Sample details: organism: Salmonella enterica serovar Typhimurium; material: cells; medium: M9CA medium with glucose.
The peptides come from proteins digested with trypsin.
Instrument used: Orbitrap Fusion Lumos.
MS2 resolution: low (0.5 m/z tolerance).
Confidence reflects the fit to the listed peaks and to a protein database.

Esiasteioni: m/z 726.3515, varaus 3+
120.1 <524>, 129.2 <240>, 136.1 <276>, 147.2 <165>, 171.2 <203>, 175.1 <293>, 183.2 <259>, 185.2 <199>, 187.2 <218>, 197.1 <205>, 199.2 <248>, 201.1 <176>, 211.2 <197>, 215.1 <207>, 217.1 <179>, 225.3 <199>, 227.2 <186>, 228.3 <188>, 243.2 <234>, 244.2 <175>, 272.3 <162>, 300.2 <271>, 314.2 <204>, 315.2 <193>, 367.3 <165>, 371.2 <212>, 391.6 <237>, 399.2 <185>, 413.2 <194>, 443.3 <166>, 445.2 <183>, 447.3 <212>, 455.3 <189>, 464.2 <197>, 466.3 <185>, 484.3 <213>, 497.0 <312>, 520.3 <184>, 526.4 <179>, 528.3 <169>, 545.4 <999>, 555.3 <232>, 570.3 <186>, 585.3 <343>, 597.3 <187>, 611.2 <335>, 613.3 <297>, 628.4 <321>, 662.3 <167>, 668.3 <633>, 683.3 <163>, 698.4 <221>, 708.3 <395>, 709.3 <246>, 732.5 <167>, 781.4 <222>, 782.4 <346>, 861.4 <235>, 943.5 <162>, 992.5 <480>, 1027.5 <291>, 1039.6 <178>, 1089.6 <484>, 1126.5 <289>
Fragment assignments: 147.2 [y1+ +K] | 464.2 [y4+ +SVM] | 611.2 [y5+ +F] | 668.3 [y6+ +G] | 781.4 [y7+ +L] | 1027.5 [y9+ +DM] | 1126.5 [y10+ +V] | 613.3 [y11++ +V] | 243.2 [b3+ +GAN] | 526.4 [b10++] | 708.3 [b7-NH3+] | 215.1 [a3+] | 129.2 [b2+ or y1-H2O+] | 447.3 [b5+ or y4-NH3+] | 120.1 [Imm-F] | 136.1 [Imm-Y]
Top candidate: GANFGYDNLVVDMLGFSVMK - almost certain, 99%
Modified residues: none; Molecular formula: C98H149N23O29S2; Calculated monoisotopic mass: 2176.0333 Da; Precursor mass error: -0.3 ppm; Explained intensity: 29%; Bonds covered: 9 of 19; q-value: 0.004; Order taken from the database: G1-N3, F4-L9, D12-M13, S17-M19